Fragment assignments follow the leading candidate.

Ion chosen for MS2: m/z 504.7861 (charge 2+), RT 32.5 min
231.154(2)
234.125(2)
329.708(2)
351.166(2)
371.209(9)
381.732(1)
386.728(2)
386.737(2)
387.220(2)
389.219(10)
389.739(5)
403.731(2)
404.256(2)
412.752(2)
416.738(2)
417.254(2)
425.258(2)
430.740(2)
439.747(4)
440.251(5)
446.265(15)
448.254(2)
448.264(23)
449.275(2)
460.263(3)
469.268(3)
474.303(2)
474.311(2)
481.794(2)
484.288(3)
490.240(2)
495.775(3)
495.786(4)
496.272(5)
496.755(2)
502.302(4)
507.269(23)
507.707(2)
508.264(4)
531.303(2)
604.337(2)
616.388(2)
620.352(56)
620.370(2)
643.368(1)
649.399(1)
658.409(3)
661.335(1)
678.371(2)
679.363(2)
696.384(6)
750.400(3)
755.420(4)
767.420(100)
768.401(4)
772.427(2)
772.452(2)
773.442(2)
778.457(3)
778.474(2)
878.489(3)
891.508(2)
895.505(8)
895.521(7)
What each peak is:
* 351.17 = y3 +NFA
* 507.27 = y4 +R
* 620.35 = y5 +I
* 767.42 = y6 +F
* 895.52 = y7 +K
* 448.26 = y7 2+
* 389.22 = b3 +[+42.0106]-AKF
* 502.30 = b4 +I
* 658.41 = b5 +R
* 329.71 = b5 2+
* 772.45 = b6 +N
* 386.73 = b6 2+
* 460.26 = b7 2+ +F
* 490.24 = y4-NH3
* 750.40 = y6-NH3
* 878.49 = y7-NH3
* 439.75 = y7-NH3 2+
* 371.21 = b3-H2O
* 484.29 = b4-H2O
* 755.42 = b6-NH3
* 474.31 = a4
* 495.78 = precursor-H2O 2+
* 496.27 = precursor-NH3 2+
* 531.30 = internal FIRN
Matches:
  [+42.0106]-AKFIRNFA (confident)
Formula: C48H73N13O11 | Theoretical neutral mass: 1007.5553 Da | Precursor error: +2.4 ppm | Bonds covered: 7 of 7 | From protein: ATP synthase F(0) complex subunit g, mitochondrial (Atp5mg, Q9CPQ8) | Position in protein: 2-9 | Species: Mus musculus | Neutral mass: 1007.558 Da | Order taken from the database: none

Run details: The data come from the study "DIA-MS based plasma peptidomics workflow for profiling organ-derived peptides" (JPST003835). organism=Mus musculus. Recorded for this sample: material: liver; extract: endogenous peptide extract. The workflow contained no protease digestion step. Instrument | timsTOF HT.